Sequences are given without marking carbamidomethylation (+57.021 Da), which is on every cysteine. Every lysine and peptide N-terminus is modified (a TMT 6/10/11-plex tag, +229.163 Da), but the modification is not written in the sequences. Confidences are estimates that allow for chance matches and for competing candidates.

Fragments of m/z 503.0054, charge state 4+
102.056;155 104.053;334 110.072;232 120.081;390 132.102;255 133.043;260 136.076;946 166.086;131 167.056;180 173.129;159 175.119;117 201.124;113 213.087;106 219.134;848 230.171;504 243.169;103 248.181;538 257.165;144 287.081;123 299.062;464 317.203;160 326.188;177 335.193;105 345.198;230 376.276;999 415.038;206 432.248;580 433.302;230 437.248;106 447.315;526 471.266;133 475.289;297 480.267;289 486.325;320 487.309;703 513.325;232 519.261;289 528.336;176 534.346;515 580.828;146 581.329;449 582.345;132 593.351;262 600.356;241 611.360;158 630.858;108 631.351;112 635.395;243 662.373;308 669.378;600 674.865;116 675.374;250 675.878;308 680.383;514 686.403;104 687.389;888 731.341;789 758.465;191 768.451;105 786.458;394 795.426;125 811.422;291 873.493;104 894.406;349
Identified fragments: 376.276 y(1) +K, 447.315 y(2) +A, 534.346 y(3) +S, 635.395 y(4) +T, 795.426 y(5) +C, 317.203 b(1) +S, 480.267 b(2) +Y, 593.351 b(3) +L, 680.383 b(4) +S, 811.422 b(5) +M, 662.373 b(4)-H2O, 104.053 Imm-M, 133.043 Imm-C(cam), 136.076 Imm-Y, 230.171 whole tag
Best candidate: SYLSMVGSCCTSAK
Posterior probability: 99%
Close rivals: -
Molecular formula: C78[13C]8H143N19[15N]2O27S3; Calculated monoisotopic mass: 2007.9834 Da; Error: +4.5 ppm; Matched intensity: 32%; Bond coverage: 10 of 13; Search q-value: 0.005; From protein: Vitamin D-binding protein (Gc, P04276); Residues: 181-194; Protein's organism: Rattus norvegicus; Observed mass: 2007.992 Da; Stretches of unproven order: V6-C9

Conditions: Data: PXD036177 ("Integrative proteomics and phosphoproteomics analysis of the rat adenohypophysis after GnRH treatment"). The biological material was derived from Rattus norvegicus. Recorded for this sample: material: adenohypophysis; multiplexed conditions: negative control and GnRH (gonadorelin) treated. The peptides come from proteins digested with trypsin. Mass spectrometer: Q Exactive HF. Fragmentation method: HCD.